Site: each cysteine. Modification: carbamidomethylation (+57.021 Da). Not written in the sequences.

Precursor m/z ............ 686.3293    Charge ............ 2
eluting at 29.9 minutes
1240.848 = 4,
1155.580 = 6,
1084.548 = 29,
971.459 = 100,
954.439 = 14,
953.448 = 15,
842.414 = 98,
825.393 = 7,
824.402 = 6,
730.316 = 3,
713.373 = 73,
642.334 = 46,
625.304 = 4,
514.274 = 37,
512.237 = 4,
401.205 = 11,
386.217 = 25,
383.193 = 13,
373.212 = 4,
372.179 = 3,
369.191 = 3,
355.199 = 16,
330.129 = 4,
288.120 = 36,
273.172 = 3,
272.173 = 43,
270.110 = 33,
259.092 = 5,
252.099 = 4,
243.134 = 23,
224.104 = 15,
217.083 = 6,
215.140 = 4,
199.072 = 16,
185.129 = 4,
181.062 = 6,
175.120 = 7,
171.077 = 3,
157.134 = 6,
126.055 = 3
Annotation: internal-AL-CO = 157.134; y(1) = 175.120; internal-AL = 185.129; b(2)-H2O = 199.072; internal-LE-CO = 215.140; b(2) = 217.083; internal-LE = 243.134; internal-EE = 259.092; b(3)-H2O = 270.110; y(2) = 272.173; b(3) = 288.120; internal-EEA = 330.129; y(3)-NH3 = 369.191; internal-LEE = 372.179; a(4) = 373.212; b(4)-H2O = 383.193; y(3) = 386.217; b(4) = 401.205; b(5)-H2O = 512.237; y(4) = 514.274; y(5)-NH3 = 625.304; y(5) = 642.334; y(6) = 713.373; y(7)-H2O = 824.402; y(7)-NH3 = 825.393; y(7) = 842.414; y(8)-H2O = 953.448; y(8)-NH3 = 954.439; y(8) = 971.459; y(9) = 1084.548; y(10) = 1155.580
Match: Q(+0.98)SALEEAQQNPR - almost certain, 99%
Error: +1.0 ppm
Bond coverage: 10 of 11
Protein match: SPARC-related modular calcium-binding protein 1 (SMOC1, Q9H4F8)
Position in protein: 232-243
Taxon: Homo sapiens
Order not shown by the fragments: Q1-S2

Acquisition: The sample was prepared from Homo sapiens. Protease used: trypsin. Fragmentation mode: HCD.